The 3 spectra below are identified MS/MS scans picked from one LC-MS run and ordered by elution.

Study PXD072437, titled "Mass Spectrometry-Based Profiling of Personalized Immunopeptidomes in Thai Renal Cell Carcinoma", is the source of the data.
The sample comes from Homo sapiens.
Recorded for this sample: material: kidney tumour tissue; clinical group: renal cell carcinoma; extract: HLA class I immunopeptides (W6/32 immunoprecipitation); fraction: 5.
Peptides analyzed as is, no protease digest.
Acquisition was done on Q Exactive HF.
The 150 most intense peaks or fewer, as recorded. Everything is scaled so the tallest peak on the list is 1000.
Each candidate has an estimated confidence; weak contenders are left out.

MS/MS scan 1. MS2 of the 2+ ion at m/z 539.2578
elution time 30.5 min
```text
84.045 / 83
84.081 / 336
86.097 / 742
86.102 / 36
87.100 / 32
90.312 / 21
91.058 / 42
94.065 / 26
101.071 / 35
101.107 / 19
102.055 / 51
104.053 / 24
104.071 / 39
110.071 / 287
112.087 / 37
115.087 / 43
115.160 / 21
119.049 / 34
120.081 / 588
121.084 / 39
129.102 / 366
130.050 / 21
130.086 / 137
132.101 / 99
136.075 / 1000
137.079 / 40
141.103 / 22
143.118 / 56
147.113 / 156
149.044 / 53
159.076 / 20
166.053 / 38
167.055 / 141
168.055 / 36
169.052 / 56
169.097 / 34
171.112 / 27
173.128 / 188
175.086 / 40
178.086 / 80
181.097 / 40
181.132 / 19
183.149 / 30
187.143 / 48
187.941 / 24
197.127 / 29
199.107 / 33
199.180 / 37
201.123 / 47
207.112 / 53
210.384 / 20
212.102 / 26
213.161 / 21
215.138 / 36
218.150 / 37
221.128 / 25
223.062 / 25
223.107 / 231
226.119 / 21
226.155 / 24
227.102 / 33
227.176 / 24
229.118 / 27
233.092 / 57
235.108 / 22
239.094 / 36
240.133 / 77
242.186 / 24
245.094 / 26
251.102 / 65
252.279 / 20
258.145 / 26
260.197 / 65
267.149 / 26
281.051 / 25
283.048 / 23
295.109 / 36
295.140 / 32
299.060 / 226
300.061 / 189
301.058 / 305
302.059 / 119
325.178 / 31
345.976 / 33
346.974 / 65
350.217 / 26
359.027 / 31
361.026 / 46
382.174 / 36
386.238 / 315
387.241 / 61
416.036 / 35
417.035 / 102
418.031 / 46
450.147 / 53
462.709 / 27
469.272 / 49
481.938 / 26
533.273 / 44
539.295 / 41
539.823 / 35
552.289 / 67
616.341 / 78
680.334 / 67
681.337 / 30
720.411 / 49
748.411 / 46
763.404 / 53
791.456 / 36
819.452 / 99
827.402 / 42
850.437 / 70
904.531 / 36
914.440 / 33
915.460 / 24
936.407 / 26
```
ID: YSFFM[Oxidation]PAAK
Certainty: 0.99
Error: +0.9 ppm; Bonds covered: 7 of 8; Residues whose order the peaks leave open: P6-A7
Fragment assignments: 147.113 -> y1; 218.150 -> y2; 386.238 -> y4; 533.273 -> y5; 680.334 -> y6; 827.402 -> y7; 914.440 -> y8; 251.102 -> b2; 129.102 -> y1-18; 130.086 -> y1-17; 201.123 -> y2-17; 469.272 -> y5-64; 616.341 -> y6-64; 850.437 -> y8-64; 233.092 -> b2-18; 223.107 -> a2; 240.133 -> internal PAA; 382.174 -> internal SFF; 84.081 -> imm. K-17; 101.107 -> imm. K; 104.053 -> imm. M; 120.081 -> imm. F; 136.075 -> imm. Y; 121.084 -> imm. F iso1; 137.079 -> imm. Y iso1; 387.241 -> y4 iso1; 681.337 -> y6 iso1

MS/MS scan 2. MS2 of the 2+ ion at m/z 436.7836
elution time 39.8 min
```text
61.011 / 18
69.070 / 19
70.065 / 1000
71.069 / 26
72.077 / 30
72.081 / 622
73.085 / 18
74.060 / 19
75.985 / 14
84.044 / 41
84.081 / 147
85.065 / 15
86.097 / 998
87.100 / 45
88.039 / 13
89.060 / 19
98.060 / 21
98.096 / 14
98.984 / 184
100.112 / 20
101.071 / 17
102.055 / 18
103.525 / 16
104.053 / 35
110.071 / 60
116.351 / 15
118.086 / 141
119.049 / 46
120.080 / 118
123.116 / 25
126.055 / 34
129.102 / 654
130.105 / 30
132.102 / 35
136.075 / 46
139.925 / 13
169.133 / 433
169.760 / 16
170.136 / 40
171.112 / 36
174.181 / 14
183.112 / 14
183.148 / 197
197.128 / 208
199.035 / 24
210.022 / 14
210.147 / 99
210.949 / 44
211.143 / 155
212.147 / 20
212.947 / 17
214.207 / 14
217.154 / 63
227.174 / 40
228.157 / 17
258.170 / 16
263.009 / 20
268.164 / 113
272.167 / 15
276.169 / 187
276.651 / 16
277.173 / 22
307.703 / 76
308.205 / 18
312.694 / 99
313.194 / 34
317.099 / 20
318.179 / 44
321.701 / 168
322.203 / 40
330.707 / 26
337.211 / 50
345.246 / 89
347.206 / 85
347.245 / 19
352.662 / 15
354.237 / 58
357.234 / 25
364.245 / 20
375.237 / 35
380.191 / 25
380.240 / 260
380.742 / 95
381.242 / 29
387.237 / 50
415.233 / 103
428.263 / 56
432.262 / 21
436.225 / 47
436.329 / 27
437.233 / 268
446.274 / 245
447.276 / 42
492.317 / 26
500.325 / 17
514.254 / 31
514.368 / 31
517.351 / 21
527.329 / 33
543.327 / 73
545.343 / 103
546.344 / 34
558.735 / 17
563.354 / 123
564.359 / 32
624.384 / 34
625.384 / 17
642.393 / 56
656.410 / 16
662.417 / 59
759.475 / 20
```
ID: LPVAFKVV
Certainty: 0.99
Error: -0.5 ppm; Bonds covered: 7 of 7; Residues whose order the peaks leave open: none
Fragment assignments: 118.086 -> y1; 217.154 -> y2; 345.246 -> y3; 492.317 -> y4; 563.354 -> y5; 662.417 -> y6; 759.475 -> y7; 380.240 -> y7^2+; 211.143 -> b2; 656.410 -> b6; 183.148 -> a2; 428.263 -> precursor-17^2+; 169.133 -> internal PV-28; 171.112 -> internal VA; 197.128 -> internal PV; 268.164 -> internal PVA; 276.169 -> internal FK; 318.179 -> internal VAF; 347.206 -> internal AFK; 375.237 -> internal FKV; 415.233 -> internal PVAF; 446.274 -> internal VAFK; 543.327 -> internal PVAFK; 642.393 -> internal PVAFKV; 70.065 -> imm. P; 72.081 -> imm. V; 84.081 -> imm. K-17; 86.097 -> imm. L/I; 120.080 -> imm. F; 71.069 -> imm. P iso1; 73.085 -> imm. V iso1; 87.100 -> imm. L/I iso1; 170.136 -> internal PV-28 iso1; 212.147 -> b2 iso1; 277.173 -> internal FK iso1; 380.742 -> y7^2+ iso1; 381.242 -> y7^2+ iso2; 447.276 -> internal VAFK iso1; 564.359 -> y5 iso1

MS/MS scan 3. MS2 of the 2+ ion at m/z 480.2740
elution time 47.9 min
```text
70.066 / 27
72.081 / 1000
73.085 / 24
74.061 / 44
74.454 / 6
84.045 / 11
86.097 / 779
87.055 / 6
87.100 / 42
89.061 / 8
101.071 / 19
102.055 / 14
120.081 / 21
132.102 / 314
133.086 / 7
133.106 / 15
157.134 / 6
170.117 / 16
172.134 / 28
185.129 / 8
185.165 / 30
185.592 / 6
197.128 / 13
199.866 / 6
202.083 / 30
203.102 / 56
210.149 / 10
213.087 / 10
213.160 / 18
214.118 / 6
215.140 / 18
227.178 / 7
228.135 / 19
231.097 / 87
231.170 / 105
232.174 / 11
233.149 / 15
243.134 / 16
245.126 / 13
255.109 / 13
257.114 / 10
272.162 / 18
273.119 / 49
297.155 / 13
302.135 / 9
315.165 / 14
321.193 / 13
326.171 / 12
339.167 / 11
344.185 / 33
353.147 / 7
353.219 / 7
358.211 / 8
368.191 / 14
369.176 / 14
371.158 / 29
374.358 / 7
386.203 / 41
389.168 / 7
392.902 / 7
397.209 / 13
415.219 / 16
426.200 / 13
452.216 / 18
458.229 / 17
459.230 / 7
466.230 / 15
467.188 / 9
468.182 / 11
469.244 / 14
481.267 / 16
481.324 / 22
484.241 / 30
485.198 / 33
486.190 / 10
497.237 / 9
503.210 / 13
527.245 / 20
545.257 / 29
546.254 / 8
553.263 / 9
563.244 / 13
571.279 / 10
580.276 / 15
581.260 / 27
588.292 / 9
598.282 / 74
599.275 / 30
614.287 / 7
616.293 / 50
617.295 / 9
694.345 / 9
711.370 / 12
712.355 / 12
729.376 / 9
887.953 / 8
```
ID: TEINSALVL
Certainty: 0.99
Error: -0.1 ppm; Bonds covered: 7 of 8; Residues whose order the peaks leave open: T1-E2
Fragment assignments: 132.102 -> y1; 231.170 -> y2; 231.097 -> b2; 344.185 -> b3; 458.229 -> b4; 545.257 -> b5; 616.293 -> b6; 729.376 -> b7; 213.160 -> y2-18; 213.087 -> b2-18; 326.171 -> b3-18; 527.245 -> b5-18; 598.282 -> b6-18; 711.370 -> b7-18; 712.355 -> b7-17; 74.061 -> a1; 203.102 -> a2; 157.134 -> internal AL-28; 185.129 -> internal AL; 202.083 -> internal NS; 215.140 -> internal EI-28; 228.135 -> internal IN; 243.134 -> internal EI; 255.109 -> internal NSA-18; 272.162 -> internal SAL; 273.119 -> internal NSA; 297.155 -> internal INS-18; 315.165 -> internal INS; 386.203 -> internal INSA; 72.081 -> imm. V; 84.045 -> imm. E-18; 86.097 -> imm. L/I; 87.055 -> imm. N; 102.055 -> imm. E; 73.085 -> imm. V iso1; 87.100 -> imm. L/I iso1; 133.106 -> y1 iso1; 232.174 -> y2 iso1; 459.230 -> b4 iso1; 617.295 -> b6 iso1